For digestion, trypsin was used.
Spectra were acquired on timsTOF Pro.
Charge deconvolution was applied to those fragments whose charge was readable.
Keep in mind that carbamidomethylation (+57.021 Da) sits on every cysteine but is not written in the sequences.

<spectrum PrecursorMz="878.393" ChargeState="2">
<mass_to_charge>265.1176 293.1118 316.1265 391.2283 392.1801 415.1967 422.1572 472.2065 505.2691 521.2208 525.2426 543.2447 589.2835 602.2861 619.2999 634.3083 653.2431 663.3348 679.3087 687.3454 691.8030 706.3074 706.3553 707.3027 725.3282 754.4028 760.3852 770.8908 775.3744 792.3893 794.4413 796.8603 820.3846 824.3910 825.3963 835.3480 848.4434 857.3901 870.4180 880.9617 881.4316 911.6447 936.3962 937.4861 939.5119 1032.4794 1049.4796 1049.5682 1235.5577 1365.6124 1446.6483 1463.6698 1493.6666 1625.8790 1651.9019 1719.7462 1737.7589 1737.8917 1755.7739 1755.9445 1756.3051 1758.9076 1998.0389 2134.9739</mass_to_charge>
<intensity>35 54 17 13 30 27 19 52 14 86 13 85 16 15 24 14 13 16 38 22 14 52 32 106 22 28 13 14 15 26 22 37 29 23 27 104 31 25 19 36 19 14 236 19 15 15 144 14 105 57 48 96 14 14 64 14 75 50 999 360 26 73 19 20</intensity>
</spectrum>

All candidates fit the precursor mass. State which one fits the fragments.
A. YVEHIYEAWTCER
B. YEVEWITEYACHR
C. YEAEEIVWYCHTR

B, peptide YEVEWITEYACHR. The number of matched b and y ions is 3 for A, 15 for B and 3 for C.

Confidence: near certain, 99%
Assignments: {"265.12": "a2", "293.11": "b2", "392.18": "b3", "415.20": "int(VEW)", "472.21": "y3", "521.22": "b4", "525.24": "y8 2+", "543.24": "y4", "679.31": "a5", "706.31": "y5", "707.30": "b5", "792.39": "a6", "796.86": "y12 2+", "820.38": "b6", "835.35": "y6", "936.40": "y7", "1049.48": "y8", "1235.56": "y9", "1446.65": "y11-NH3", "1463.67": "y11", "1755.77": "precursor"}